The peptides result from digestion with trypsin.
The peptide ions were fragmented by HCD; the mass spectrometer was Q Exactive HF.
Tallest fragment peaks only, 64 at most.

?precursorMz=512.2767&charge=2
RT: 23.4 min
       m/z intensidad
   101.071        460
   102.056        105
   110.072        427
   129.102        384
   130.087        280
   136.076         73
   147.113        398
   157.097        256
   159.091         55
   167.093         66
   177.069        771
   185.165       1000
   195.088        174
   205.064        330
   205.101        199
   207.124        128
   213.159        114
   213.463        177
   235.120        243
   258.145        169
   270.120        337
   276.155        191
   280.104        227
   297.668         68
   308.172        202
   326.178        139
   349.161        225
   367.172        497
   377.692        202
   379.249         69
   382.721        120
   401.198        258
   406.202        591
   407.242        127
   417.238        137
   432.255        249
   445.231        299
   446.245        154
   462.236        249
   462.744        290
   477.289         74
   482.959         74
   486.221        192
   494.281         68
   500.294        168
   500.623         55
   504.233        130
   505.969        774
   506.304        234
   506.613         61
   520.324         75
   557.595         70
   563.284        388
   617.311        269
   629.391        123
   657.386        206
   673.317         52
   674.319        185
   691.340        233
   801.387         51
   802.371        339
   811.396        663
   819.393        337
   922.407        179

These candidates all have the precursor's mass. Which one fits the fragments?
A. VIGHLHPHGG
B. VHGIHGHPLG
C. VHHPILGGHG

A, that is, VIGHLHPHGG.

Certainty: 99%
What each peak is:
* 185.165 = a2
* 811.396 = y8
* 406.202 = y8(2+)
* 367.172 = y4
* 110.072 = imm H
* 270.120 = y3
* 445.231 = int(GHLH)
* 462.744 = y9(2+)
* 617.311 = y6
* 349.161 = y4-H2O
* 657.386 = b6
* 308.172 = int(IGH)
* 377.692 = y7(2+)
* 504.233 = y5
* 407.242 = b4
* 629.391 = a6
* 213.159 = b2
* 520.324 = b5